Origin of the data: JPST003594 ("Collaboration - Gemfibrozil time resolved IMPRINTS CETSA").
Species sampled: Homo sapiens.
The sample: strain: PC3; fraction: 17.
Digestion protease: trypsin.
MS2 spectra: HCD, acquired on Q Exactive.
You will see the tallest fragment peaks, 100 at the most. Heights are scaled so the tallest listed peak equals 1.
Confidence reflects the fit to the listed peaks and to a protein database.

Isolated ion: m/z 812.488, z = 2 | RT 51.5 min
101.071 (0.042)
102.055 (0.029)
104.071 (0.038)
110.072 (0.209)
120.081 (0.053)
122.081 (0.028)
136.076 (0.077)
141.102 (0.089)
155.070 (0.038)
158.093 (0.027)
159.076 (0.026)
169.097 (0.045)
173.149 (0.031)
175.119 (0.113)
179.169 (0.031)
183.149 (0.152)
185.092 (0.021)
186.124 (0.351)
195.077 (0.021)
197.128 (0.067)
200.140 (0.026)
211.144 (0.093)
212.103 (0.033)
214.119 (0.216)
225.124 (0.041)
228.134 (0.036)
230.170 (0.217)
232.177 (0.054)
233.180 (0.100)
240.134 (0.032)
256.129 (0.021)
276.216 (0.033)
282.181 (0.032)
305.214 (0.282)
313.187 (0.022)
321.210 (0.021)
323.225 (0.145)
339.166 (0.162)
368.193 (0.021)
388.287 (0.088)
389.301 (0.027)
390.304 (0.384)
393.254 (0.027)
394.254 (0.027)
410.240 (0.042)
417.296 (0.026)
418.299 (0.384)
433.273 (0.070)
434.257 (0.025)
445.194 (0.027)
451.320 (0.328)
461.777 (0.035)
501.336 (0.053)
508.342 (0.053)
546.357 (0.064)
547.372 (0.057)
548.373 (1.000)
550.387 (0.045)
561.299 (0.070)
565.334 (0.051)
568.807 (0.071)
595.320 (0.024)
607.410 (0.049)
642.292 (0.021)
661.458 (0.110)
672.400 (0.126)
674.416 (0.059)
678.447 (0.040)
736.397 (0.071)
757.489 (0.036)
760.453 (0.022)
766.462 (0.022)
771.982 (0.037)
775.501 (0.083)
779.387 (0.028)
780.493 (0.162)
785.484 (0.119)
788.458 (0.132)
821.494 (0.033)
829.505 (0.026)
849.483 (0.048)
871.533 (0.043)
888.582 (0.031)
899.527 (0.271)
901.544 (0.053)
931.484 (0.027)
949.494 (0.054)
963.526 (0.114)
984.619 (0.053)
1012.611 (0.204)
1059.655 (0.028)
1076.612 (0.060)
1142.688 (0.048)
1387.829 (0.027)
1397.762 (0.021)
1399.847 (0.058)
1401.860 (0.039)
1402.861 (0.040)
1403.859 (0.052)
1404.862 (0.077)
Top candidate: [+304.2071]-IM[+15.9949]GNLNLPK[+304.2071]
Conf.: near certain
Next best: none
Modified residues: a TMTpro tag on the N-terminus, oxidation on M2 and a TMTpro tag on K9; Chemical formula: C60[13C]14H128N14[15N]4O19S; Observed mass: 1622.961 Da; Stretches of unproven order: G3-N4
Fragment matches: {"305.214": "cleaved tag", "390.304": "a1", "418.299": "b1", "451.320": "y1", "501.336": "b2-CH4SO", "548.373": "y2", "565.334": "b2", "661.458": "y3", "672.400": "b4-CH4SO", "736.397": "b4", "757.489": "y4-H2O", "775.501": "y4", "780.493": "parent-CH4SO^2", "785.484": "b5-CH4SO", "849.483": "b5", "888.582": "y5", "899.527": "b6-CH4SO", "963.526": "b6", "1012.611": "b7-CH4SO", "1059.655": "y7", "1076.612": "b7", "1142.688": "y8-CH4SO"}